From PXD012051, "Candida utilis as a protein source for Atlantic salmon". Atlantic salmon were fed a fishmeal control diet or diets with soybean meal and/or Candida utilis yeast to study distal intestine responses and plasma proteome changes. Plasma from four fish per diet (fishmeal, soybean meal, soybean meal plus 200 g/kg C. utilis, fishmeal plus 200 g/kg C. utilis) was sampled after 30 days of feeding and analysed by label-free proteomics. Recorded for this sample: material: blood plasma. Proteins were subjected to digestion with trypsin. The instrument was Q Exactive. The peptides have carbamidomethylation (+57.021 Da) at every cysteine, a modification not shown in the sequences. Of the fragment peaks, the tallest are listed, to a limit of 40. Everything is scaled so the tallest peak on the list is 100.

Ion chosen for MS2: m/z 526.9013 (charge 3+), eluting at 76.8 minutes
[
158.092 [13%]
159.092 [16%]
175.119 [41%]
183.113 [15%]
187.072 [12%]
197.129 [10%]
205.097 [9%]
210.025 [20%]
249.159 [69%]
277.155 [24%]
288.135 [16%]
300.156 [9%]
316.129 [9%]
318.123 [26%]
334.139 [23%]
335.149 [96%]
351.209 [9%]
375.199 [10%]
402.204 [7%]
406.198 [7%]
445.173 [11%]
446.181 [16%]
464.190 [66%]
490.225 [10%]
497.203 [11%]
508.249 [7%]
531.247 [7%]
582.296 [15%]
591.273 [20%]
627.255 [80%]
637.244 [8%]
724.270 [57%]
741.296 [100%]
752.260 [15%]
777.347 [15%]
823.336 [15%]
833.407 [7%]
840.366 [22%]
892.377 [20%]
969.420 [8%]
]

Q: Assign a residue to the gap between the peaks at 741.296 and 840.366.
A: Gap 99.070: valine (V), residue mass 99.068.

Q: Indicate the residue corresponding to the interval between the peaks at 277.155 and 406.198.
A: Delta = 129.043; match: glutamate (E) (residue mass 129.043).

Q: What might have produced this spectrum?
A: YIEGFEVNYECR
Estimated confidence: 0.99

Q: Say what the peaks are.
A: [(175.119, "y1"), (335.149, "y2"), (464.190, "y3"), (627.255, "y4"), (741.296, "y5"), (840.366, "y6"), (969.420, "y7"), (277.155, "b2"), (406.198, "b3"), (158.092, "y1-NH3"), (318.123, "y2-NH3"), (446.181, "y3-H2O"), (724.270, "y5-NH3"), (823.336, "y6-NH3"), (249.159, "a2"), (187.072, "EG internal"), (205.097, "GF internal"), (300.156, "IEG internal"), (316.129, "EGF-H2O internal"), (334.139, "EGF internal")]

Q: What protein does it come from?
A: Complement factor H (LOC106595673, A0ABM3CBC1), residues 599 to 610 (other genes whose proteins hold it: 2).

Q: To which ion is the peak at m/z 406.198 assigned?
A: Ion b3 is the peak at m/z 406.198: the first 3 residues (YIE), charge 1+.

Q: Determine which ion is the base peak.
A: The annotation at m/z 741.296 is y5, which stands for the last 5 residues (NYECR), charge 1+.